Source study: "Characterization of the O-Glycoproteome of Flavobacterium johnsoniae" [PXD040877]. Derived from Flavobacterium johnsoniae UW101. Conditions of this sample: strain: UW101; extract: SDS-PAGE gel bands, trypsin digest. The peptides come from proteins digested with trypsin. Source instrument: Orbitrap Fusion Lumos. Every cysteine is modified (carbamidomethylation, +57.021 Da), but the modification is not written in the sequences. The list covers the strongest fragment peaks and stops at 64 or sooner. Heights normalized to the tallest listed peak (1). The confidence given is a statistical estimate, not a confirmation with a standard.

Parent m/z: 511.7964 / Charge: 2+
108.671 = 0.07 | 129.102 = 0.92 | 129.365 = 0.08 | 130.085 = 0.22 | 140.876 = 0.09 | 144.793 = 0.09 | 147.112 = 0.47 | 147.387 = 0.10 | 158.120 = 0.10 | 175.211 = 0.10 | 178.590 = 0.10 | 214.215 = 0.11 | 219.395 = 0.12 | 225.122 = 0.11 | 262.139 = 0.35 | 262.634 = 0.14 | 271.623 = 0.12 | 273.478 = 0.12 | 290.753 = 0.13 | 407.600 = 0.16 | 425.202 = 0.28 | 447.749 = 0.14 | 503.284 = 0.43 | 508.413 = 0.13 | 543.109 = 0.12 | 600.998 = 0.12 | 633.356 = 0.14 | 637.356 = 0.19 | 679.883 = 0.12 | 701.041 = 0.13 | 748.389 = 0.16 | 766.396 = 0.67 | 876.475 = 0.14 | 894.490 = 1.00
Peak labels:
129.102  y1-H2O
130.085  y1-NH3
147.112  y1
262.139  y2
425.202  y3
447.749  y7^2
503.284  precursor-NH3^2
637.356  y5
748.389  y6-H2O
766.396  y6
876.475  b7
894.490  y7
Rank 1: KKEVLYDK - 99%
Molecular formula: C47H79N11O14
Precursor error: -2.5 ppm
Intensity explained: 67%
Cleavages seen: 6 of 7
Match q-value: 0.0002
Taxon: Flavobacterium johnsoniae
Residues whose order the peaks leave open: V4-L5